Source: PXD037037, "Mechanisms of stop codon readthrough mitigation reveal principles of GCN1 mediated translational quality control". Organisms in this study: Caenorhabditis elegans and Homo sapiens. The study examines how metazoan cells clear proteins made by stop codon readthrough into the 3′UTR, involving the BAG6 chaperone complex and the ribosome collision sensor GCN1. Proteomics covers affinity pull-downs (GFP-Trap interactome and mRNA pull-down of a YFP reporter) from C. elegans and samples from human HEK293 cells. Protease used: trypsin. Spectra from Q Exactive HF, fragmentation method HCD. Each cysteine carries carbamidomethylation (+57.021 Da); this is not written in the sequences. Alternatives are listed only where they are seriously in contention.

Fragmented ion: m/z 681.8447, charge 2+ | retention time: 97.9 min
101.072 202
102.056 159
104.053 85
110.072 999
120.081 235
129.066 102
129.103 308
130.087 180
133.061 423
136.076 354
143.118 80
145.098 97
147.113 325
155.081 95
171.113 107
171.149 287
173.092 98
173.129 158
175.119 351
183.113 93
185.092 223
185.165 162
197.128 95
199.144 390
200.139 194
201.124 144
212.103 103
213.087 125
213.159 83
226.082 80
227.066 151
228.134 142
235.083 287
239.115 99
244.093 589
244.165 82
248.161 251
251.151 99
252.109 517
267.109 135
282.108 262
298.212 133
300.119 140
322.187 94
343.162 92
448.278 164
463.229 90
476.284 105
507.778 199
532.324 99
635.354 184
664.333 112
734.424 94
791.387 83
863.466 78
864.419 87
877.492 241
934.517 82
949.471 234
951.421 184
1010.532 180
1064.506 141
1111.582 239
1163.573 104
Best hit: NHTFEVPYLSR - confident, 99%
Mods: none
Chemical formula: C62H91N17O18
Calculated monoisotopic mass: 1361.6728 Da
Mass error: +1.5 ppm
Bond coverage: 6 of 10
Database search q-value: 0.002
Protein's organism: Caenorhabditis elegans
Order taken from the database: N1-H2, P7-S10
Assigned peaks: 102.056 imm E, 110.072 imm H, 120.081 imm F, 136.076 imm Y, 175.119 y1, 235.083 b2-17, 252.109 b2, 635.354 y5, 734.424 y6, 863.466 y7, 1010.532 y8, 1111.582 y9